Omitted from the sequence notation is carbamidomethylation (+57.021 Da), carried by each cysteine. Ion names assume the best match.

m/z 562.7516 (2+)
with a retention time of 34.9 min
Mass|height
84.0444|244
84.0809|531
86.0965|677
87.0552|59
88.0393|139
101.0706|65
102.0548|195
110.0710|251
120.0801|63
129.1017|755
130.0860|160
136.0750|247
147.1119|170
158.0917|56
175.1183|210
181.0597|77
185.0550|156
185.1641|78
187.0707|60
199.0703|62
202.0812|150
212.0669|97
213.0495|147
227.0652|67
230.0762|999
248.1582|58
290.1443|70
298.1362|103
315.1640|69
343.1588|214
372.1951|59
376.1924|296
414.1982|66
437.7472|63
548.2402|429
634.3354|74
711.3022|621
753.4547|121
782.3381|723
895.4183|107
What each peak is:
y1 +R: 175.1183
y3 +NS: 376.1924
y5 +GD: 548.2402
y6 +Y: 711.3022
y7 +A: 782.3381
y8 +I: 895.4183
b2 +DN: 230.0762
b3 +I: 343.1588
b4 +A: 414.1982
y1-NH3: 158.0917
b2-H2O: 212.0669
b2-NH3: 213.0495
a1: 88.0393
a2: 202.0812
a3: 315.1640
Imm-L/I: 86.0965
Imm-N: 87.0552
Imm-Y: 136.0750
Proposed peptide: DNIAYGDNSR
Match confidence: high, 99%
Could also be: none found
Modified residues: none | Elemental formula: C45H69N15O19 | Mass error: -0.7 ppm | Matched intensity: 60% | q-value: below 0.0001 | Residues whose order the peaks leave open: D1-N2, G6-D7, N8-S9

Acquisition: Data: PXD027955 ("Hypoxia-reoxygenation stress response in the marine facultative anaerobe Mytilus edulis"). Origin (species): Mytilus edulis. Recorded for this sample: material: digestive gland mitochondria; extract: phosphoprotein enrichment; treatment: hypoxia-reoxygenation (10 min anoxia, 15 min reoxygenation). Peptides were generated by digestion with trypsin. Spectra from Q Exactive.